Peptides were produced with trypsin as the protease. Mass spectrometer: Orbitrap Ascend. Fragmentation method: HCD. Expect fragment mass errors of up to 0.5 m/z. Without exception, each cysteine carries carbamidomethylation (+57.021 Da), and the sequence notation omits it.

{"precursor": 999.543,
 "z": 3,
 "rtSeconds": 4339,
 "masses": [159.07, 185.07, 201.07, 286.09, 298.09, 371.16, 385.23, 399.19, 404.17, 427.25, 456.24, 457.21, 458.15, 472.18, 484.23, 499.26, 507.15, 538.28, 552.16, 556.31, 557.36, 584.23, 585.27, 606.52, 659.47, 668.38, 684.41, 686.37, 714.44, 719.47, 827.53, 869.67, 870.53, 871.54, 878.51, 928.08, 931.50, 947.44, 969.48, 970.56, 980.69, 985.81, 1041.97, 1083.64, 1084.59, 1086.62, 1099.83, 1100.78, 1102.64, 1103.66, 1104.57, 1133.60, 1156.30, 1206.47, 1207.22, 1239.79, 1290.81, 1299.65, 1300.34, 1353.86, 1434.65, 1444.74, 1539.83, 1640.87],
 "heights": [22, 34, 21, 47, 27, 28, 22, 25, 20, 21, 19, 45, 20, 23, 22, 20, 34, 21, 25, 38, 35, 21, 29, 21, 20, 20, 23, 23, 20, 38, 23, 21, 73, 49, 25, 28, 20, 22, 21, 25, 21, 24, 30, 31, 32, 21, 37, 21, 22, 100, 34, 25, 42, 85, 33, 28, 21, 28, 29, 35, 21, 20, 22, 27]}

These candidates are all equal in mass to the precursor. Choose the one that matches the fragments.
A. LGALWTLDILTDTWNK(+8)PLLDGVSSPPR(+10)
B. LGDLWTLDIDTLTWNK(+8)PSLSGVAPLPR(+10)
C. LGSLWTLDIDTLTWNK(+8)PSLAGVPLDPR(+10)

Option B, LGDLWTLDIDTLTWNK(+8)PSLSGVAPLPR(+10).

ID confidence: 99%
Ions assigned:
185.07  y1
719.47  y7
1103.66  y11
1239.79  y12
1353.86  y13
1539.83  y14
1640.87  y15
928.08  y17^2+
985.81  y18^2+
1041.97  y19^2+
1099.83  y20^2+
1156.30  y21^2+
1206.47  y22^2+
1299.65  y23^2+
286.09  b3
399.19  b4
585.27  b5
686.37  b6
947.44  b16^2+
1086.62  y11-NH3
1290.81  y23-H2O^2+
870.53  b15-H2O^2+
668.38  b6-H2O or y13-H2O^2+
159.07  immonium W
1104.57  y11 13C